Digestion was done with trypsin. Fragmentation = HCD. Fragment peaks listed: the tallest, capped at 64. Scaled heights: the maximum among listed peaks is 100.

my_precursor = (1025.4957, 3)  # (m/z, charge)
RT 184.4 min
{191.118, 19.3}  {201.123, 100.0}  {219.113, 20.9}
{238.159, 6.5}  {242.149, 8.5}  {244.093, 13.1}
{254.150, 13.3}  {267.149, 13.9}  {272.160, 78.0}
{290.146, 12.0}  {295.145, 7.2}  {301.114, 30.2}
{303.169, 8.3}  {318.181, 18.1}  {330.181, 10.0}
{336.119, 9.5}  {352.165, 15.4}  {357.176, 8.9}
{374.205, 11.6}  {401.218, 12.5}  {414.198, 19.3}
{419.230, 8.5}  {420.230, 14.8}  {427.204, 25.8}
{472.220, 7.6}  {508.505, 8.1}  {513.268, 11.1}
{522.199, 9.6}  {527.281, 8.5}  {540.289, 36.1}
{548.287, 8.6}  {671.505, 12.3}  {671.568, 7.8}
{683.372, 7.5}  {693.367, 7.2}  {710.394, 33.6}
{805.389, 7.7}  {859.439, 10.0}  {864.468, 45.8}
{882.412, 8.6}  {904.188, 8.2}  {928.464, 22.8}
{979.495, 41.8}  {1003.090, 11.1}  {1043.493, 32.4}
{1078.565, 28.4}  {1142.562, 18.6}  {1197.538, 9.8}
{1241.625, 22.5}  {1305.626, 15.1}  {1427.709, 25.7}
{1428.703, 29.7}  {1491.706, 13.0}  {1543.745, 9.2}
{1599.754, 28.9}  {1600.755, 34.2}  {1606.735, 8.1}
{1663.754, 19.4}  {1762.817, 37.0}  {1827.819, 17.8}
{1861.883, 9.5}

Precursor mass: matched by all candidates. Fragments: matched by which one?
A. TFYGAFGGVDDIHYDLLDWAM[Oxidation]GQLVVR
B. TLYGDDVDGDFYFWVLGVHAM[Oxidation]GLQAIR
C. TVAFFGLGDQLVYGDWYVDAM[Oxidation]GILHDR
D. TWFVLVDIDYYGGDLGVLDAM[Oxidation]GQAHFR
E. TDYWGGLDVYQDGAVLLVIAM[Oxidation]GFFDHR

Candidate C. How many b and y ions does each candidate match? 0 for A, 0 for B, 14 for C, 0 for D and 1 for E.

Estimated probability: 99%
What each peak is: internal AF-28 191.118 | b2 201.123 | internal AF 219.113 | internal QL 242.149 | internal DQ 244.093 | b3-18 254.150 | internal FF-28 267.149 | b3 272.160 | y2 290.146 | internal FF 295.145 | internal GDQ 301.114 | y5-18^2+ 318.181 | internal YGD 336.119 | internal FFG 352.165 | internal DQL 357.176 | b4-18 401.218 | internal LGDQ 414.198 | b4 419.230 | y3 427.204 | internal YGDW 522.199 | y4 540.289 | b5-18 548.287 | y6-17 693.367 | y6 710.394 | y8-64 864.468 | y8 928.464 | y9-64 979.495 | y9 1043.493 | y10-64 1078.565 | y10 1142.562 | y11-64 1241.625 | y11 1305.626 | y12-64 1427.709 | y12-64 M+1 1428.703 | y12 1491.706 | y14-64 1599.754 | y14-64 M+1 1600.755 | y13 1606.735 | y14 1663.754 | y15-64 1762.817 | y16-64 1861.883